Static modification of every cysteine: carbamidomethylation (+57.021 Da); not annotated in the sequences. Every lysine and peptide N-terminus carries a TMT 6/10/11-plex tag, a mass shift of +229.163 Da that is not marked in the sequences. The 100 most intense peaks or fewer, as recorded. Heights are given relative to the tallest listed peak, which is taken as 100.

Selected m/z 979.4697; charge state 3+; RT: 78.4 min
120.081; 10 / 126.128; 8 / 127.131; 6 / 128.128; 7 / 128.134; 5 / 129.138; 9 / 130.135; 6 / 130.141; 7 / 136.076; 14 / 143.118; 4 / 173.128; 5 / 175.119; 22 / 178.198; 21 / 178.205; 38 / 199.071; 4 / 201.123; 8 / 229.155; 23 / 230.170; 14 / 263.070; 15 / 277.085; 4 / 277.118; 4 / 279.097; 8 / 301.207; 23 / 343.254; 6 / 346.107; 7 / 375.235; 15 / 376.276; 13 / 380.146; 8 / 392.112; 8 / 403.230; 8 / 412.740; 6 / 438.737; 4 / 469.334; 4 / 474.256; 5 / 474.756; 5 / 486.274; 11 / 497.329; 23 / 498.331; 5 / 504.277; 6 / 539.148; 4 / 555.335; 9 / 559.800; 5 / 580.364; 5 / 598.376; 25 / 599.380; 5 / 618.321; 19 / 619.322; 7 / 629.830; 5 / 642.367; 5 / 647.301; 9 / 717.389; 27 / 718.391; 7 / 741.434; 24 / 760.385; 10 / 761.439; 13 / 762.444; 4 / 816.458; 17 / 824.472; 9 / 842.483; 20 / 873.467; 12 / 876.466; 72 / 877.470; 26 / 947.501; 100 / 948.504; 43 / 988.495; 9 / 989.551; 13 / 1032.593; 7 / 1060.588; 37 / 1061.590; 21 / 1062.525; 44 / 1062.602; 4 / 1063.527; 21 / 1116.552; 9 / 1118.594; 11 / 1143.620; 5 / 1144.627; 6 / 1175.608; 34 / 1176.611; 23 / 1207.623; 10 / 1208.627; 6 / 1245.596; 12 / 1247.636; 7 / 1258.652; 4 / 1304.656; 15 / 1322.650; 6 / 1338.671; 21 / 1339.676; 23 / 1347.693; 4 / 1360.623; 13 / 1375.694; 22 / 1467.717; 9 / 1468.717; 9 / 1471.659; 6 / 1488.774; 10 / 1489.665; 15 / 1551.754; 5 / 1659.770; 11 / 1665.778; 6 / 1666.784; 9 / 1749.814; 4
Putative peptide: APVTYDALM(ox)DM(ox)EYLDMVVNESLR
Posterior probability: 99%
Mods: oxidation on M9 and oxidation on M11
Formula: C124[13C]4H203N28[15N]O43S3
Calculated mass: 2935.3856 Da
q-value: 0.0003
Observed mass: 2935.387 Da
Fragment matches: reporter (126.128), reporter (127.131), reporter (128.128), reporter (128.134), reporter (129.138), reporter (130.135), reporter (130.141), Y immonium (136.076), int VT-CO (173.128), y1 (175.119), int VT (201.123), intact tag (230.170), int M(ox)D (263.070), int M(ox)E (277.085), int YD (279.097), b1 (301.207), y3 (375.235), int TYD (380.146), int DM(ox)E (392.112), a3 (469.334), y8^2 (474.256), y8^2 M+1 (474.756), b3 (497.329), b3 M+1 (498.331), y4 (504.277), int M(ox)DM(ox)E (539.148), b4-H2O (580.364), b4 (598.376), b4 M+1 (599.380), y5 (618.321), y5 M+1 (619.322), int PVTYDA (647.301), y6 (717.389), y6 M+1 (718.391), b5 (761.439), b5 M+1 (762.444), y7 (816.458), b6 (876.466), b6 M+1 (877.470), b7 (947.501), b7 M+1 (948.504), a8 (1032.593), b8 (1060.588), b8 M+1 (1061.590), y9 (1062.525), b8 M+2 (1062.602), y9 M+1 (1063.527), b9-CH4SO (1143.620), b9-CH4SO M+1 (1144.627), y10 (1175.608), y10 M+1 (1176.611), b9 (1207.623), b9 M+1 (1208.627), b10-CH4SO (1258.652), b10 (1322.650), y11 (1338.671), y11 M+1 (1339.676), y12 (1467.717), y12 M+1 (1468.717), y14-CH4SO (1665.778), y14-CH4SO M+1 (1666.784)

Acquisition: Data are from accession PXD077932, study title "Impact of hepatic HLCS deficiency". Taxon: Mus musculus. Sample details: run type: fraction series; material: liver; genotype: Hlcs floxed; time: 24 h fasted; tmt mix: eGFP-injected control and iCre-injected Hlcs liver knockout; fraction: 15. The proteins had been digested by trypsin. The instrument in this experiment was Orbitrap Fusion Lumos; ions were fragmented by HCD.